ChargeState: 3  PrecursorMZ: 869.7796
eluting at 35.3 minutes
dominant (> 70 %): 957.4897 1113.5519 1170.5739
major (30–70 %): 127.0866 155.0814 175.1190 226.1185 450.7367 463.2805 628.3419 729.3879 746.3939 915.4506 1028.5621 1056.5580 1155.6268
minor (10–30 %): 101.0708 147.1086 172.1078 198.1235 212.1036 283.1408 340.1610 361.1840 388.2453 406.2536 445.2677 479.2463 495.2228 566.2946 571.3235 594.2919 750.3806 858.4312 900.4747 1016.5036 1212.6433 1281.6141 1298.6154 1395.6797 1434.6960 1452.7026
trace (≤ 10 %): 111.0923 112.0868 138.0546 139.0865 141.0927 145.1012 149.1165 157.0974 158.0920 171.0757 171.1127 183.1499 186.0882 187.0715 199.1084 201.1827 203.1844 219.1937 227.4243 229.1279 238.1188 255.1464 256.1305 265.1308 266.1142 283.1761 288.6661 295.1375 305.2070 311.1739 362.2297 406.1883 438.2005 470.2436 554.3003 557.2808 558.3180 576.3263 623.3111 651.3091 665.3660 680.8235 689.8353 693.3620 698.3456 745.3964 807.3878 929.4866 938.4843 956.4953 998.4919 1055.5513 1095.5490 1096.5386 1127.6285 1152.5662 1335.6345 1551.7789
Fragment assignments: 175.1190 (y(1) +R), 361.1840 (y(3) +GE), 571.3235 (y(5) +PI), 628.3419 (y(6) +G), 729.3879 (y(7) +T), 858.4312 (y(8) +E), 915.4506 (y(9) +G), 1016.5036 (y(10) +T), 1113.5519 (y(11) +P), 557.2808 (y(11)++), 1170.5739 (y(12) +G), 1298.6154 (y(13) +Q), 1395.6797 (y(14) +P), 698.3456 (y(14)++), 1452.7026 (y(15) +G), 1551.7789 (y(16) +V), 406.2536 (b(1) +(+304.21)-T), 463.2805 (b(2) +G), 576.3263 (b(3) +P(+15.99)), 746.3939 (b(5) +P(+15.99)G), 900.4747 (b(7) +PG), 957.4897 (b(8) +G), 1056.5580 (b(9) +V), 1155.6268 (b(10) +V), 1212.6433 (b(11) +G), 158.0920 (y(1)-NH3), 229.1279 (y(4)-NH3++), 554.3003 (y(5)-NH3), 998.4919 (y(10)-H2O), 1095.5490 (y(11)-H2O), 1096.5386 (y(11)-NH3), 1152.5662 (y(12)-H2O), 1281.6141 (y(13)-NH3), 689.8353 (y(14)-NH3++), 1434.6960 (y(15)-H2O), 445.2677 (b(2)-H2O), 558.3180 (b(3)-H2O), 1028.5621 (a(9)), 1127.6285 (a(10)), 127.0866 (GP-CO internal), 155.0814 (GP internal), 157.0974 (GV internal), 171.0757 (GP(+15.99) internal), 171.1127 (IG internal), 186.0882 (QG internal), 187.0715 (GE internal), 198.1235 (PQ-CO internal), 199.1084 (PT internal), 212.1036 (GPG internal), 226.1185 (PQ internal), 238.1188 (GPT-H2O internal), 256.1305 (GPT internal), 283.1408 (GPQ internal), 340.1610 (GPQG internal), 438.2005 (P(+15.99)P(+15.99)GPG internal), 495.2228 (P(+15.99)P(+15.99)GPGG internal), 101.0708 (Q immonium), 112.0868 (R-NH3 immonium)
Putative peptide: (+304.21)-TGP(+15.99)P(+15.99)GPGGVVGPQGPTGETGPIGER
Confidence: likely

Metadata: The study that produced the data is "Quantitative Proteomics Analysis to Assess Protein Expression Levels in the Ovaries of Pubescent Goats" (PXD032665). Species sampled: Capra hircus. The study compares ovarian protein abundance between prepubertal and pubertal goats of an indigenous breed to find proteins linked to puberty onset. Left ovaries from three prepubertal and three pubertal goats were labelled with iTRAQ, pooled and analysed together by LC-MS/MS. Recorded for this sample: strain: Anhui white goat; material: ovary; itraq mix: prepubertal and pubertal ovaries. Enzymatic digestion was performed using trypsin. For these measurements the instrument was Q Exactive HF.